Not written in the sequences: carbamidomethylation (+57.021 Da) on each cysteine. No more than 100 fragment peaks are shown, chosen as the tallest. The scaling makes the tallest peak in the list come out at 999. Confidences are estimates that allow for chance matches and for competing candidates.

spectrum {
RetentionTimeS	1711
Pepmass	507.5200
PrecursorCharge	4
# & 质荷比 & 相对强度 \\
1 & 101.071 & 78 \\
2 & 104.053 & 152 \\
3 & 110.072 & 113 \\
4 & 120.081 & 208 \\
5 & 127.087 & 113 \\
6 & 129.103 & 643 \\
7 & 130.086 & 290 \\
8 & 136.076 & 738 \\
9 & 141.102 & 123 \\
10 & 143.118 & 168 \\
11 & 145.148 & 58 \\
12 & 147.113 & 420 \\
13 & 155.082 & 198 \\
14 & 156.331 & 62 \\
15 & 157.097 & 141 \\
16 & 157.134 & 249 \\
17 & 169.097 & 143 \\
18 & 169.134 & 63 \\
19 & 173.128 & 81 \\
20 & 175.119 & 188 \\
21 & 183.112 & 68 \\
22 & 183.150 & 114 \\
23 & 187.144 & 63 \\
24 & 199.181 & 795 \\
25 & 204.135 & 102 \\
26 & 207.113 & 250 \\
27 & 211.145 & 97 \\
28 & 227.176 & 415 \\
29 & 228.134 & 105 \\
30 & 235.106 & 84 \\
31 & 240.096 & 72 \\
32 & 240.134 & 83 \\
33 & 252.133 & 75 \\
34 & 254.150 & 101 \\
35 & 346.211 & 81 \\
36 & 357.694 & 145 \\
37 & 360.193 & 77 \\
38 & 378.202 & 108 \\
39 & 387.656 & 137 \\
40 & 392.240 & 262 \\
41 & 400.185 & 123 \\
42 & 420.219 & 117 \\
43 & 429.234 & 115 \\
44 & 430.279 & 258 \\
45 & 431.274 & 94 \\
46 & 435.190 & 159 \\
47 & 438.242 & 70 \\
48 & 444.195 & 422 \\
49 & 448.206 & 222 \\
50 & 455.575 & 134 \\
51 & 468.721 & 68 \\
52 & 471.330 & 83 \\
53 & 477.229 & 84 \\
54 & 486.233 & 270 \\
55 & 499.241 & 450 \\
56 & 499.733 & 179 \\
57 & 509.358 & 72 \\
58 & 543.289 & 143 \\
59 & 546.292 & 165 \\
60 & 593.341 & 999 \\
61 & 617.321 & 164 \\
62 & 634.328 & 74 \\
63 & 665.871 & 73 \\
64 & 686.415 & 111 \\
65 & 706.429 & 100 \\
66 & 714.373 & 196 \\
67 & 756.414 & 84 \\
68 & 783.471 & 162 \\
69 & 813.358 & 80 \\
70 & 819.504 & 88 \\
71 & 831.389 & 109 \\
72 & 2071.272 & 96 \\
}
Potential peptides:
#1 VGPLTNDFKGQVGPAAEQAK (confidence 90%)
Modified residues: none; Elemental formula: C89H143N25O29; Explained intensity: 22%; Cleavages seen: 8 of 19; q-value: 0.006; From protein: Apolipoprotein A-I (APOA1, B5XBH3); Position in protein: 227-246; Taxon: Salmo salar; Neutral mass: 2026.051 Da
Fragment matches: 147.113 y1; 346.211 y3; 546.292 y5; 617.321 y6; 714.373 y7; 357.694 y7^2; 665.871 y13^2; 157.097 b2; 254.150 b3; 130.086 y1-NH3; 129.103 a2; 240.134 int. PAA; 400.185 int. AAEQ; 101.071 Q immonium; 120.081 F immonium

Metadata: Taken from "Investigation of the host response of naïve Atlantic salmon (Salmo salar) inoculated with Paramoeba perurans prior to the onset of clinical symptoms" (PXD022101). This sample is of Salmo salar origin. Recorded for this sample: material: blood serum. Enzyme used for proteolysis: trypsin. Acquired on Q Exactive with HCD.